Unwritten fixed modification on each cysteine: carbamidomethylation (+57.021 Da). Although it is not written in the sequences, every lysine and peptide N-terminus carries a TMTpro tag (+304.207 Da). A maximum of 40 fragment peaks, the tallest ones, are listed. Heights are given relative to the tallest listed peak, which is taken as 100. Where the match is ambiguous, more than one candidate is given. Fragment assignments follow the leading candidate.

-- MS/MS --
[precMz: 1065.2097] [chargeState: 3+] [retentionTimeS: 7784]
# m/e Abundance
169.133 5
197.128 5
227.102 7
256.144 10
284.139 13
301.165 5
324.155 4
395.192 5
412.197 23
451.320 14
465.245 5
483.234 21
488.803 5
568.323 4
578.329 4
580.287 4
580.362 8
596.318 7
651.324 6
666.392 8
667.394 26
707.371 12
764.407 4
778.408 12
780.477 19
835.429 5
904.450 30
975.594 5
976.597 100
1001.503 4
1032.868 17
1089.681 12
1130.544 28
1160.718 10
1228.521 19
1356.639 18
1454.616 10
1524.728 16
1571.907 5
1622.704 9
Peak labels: y1 at 451.320, y2 at 580.362, y3 at 667.394, y4 at 780.477, y6 at 976.597, y6++ at 488.803, y7 at 1089.681, y8 at 1160.718, y11 at 1571.907, b1 at 465.245, b2 at 578.329, b3 at 707.371, b4 at 778.408, b5 at 835.429, b8 at 1228.521, b10 at 1454.616, b12 at 1622.704, b6-H3PO4 at 904.450, b7-H3PO4 at 1001.503, b8-H3PO4 at 1130.544, b10-H3PO4 at 1356.639, b12-H3PO4 at 1524.728, internal PV-CO at 169.133, internal PV at 197.128, internal PE at 227.102, internal PW-CO at 256.144, internal PW at 284.139, internal PEP at 324.155, internal PEPA at 395.192, internal PWQ at 412.197, internal APWQ at 483.234, internal PAPWQ at 580.287, internal PWQAL at 596.318, internal PAPWQA at 651.324
Leading candidate: CLEAGS(+79.97)PEPEPAPWQALPVLSEK - 0.99
Mods: phosphorylation on S6
Calculated monoisotopic mass: 3192.6063 Da
Cleavages seen: 15 of 22
From protein: Probable inactive tRNA-specific adenosine deaminase-like protein 3 (ADAT3, Q96EY9)

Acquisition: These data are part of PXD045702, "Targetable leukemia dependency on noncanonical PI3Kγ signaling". The sample derives from Homo sapiens. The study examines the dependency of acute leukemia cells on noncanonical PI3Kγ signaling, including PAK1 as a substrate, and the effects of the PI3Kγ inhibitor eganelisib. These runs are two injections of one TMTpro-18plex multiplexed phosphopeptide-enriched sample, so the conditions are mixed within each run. Experimental condition: extract: phosphopeptide enrichment (Fe-NTA). Enzyme used for proteolysis: trypsin. Mass spectrometer Orbitrap Fusion Lumos, fragmentation HCD.